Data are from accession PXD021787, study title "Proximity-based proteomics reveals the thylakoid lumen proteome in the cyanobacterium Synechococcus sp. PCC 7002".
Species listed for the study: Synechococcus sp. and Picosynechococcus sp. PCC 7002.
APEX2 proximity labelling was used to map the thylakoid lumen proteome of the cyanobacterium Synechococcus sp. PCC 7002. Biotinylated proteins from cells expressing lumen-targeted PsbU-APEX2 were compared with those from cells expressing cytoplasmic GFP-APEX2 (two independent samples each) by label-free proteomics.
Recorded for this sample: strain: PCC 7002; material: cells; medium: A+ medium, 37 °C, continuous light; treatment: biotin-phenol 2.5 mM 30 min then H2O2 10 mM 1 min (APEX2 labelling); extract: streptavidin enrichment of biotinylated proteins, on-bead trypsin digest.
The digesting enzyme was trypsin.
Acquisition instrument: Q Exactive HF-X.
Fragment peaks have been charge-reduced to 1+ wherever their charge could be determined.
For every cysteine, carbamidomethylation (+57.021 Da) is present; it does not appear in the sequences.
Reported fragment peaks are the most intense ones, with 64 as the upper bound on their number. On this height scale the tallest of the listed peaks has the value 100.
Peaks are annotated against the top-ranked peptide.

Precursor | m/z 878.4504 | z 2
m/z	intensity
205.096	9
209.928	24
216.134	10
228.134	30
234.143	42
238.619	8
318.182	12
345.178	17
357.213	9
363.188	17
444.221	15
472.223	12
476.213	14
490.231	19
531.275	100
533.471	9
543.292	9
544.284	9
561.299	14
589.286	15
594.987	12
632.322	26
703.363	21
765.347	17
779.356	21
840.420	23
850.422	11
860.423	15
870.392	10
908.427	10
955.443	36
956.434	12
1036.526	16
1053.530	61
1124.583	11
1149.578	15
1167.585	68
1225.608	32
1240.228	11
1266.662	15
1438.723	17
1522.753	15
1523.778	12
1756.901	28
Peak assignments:
234.14	y2
363.19	y3
531.28	y5
632.32	y6
703.36	y7
840.42	y8
955.44	y9
1167.59	y11
1266.66	y12
1438.72	y14
205.10	b2
318.18	b3
490.23	b5
589.29	b6
1053.53	b10
1124.58	b11
1225.61	b12
1522.75	b15
216.13	y2-H2O
345.18	y3-H2O
1036.53	y10-H2O
1149.58	y11-H2O
472.22	b5-H2O
561.30	a6
228.13	int. GIG
Ranked matches:
- FGIGDVLVDHATPAESK	99%
Modifications: none
Matched intensity: 72%
Bonds covered: 11 of 16
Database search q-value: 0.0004
Protein match: 1-deoxy-D-xylulose-5-phosphate synthase (dxs, B1XKC5)
Residues: 592-608
Precursor neutral mass: 1754.886 Da
Stretches of unproven order: F1-G2, G4-D5, L7-V8, P13-A14, S16-K17